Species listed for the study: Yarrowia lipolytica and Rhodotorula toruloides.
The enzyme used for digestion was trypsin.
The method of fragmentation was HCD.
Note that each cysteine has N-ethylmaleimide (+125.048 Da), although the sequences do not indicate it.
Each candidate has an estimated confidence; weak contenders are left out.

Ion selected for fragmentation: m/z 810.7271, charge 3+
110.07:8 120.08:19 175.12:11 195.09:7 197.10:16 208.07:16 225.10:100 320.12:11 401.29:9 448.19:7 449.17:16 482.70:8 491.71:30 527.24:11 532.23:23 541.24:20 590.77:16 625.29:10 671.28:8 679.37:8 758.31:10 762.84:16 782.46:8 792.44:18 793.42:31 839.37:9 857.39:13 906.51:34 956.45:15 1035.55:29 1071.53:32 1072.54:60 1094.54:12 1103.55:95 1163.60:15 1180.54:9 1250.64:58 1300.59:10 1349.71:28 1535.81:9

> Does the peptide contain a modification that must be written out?
No reportable modification.

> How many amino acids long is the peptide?
A total of 21 residues.

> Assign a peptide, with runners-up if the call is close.
SHPSYAHDSVVSQEINYDLIR [confident]

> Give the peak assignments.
{"110.07": "immonium H", "175.12": "y1", "197.10": "a2", "225.10": "b2", "401.29": "y3", "448.19": "b8 2+", "482.70": "b9-H2O 2+", "491.71": "b9 2+", "532.23": "b10-H2O 2+", "541.24": "b10 2+", "590.77": "b11 2+", "625.29": "b12-H2O 2+", "671.28": "internal PSYAHD", "679.37": "y5", "762.84": "b14 2+", "793.42": "y6", "906.51": "y7", "1035.55": "y8", "1094.54": "y19-H2O 2+", "1103.55": "y19 2+", "1163.60": "y9", "1180.54": "b11", "1250.64": "y10", "1349.71": "y11", "1535.81": "y13"}

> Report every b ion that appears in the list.
b2, b8, b9, b10, b11 and b14.

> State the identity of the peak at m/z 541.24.
mz=541.24; ion=b10 2+; description=the first 10 residues (SHPSYAHDSV), charge 2+

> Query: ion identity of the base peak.
At m/z 225.10 the ion is b2, which denotes the first 2 residues (SH), charge 1+.